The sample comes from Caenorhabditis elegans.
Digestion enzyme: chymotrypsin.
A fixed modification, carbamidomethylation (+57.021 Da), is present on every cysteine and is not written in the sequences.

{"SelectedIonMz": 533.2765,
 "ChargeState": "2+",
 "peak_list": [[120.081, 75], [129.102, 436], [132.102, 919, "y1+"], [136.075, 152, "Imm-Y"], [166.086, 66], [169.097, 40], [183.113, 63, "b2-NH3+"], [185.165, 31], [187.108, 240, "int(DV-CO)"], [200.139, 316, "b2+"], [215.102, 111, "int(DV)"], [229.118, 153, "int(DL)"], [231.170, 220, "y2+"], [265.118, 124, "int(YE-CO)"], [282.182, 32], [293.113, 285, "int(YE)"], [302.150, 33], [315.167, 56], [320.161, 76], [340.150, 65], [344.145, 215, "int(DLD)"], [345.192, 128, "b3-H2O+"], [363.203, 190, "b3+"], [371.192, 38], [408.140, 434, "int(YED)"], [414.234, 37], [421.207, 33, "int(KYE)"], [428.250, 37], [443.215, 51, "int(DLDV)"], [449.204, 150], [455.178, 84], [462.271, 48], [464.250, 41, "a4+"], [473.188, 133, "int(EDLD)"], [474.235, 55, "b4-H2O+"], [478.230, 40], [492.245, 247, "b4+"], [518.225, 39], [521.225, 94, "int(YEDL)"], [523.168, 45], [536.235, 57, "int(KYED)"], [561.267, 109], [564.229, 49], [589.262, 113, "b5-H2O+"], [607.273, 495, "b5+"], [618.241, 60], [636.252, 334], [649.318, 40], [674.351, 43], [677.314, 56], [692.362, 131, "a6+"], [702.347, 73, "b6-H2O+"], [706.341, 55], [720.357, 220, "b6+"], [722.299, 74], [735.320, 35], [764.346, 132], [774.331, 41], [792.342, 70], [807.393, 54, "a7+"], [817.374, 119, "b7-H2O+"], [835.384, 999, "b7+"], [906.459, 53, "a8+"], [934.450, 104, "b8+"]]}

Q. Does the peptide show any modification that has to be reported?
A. Modifications to report: none.

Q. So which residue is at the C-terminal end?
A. L/I = leucine or isoleucine.

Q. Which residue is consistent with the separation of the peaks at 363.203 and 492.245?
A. The interval measures 129.042 and matches glutamate (E), residue mass 129.043.

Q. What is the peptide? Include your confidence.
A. AKYEDLDVL, firm

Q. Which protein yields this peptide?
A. Small ribosomal subunit protein uS15m (mrps-15, Q9NAP9), residues 97 to 105.

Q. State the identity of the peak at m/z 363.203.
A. At m/z 363.203 the ion is b3+, which denotes the first 3 residues (AKY), charge 1+.

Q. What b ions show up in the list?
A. b2, b3, b4, b5, b6, b7 and b8.

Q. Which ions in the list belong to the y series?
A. y1 and y2.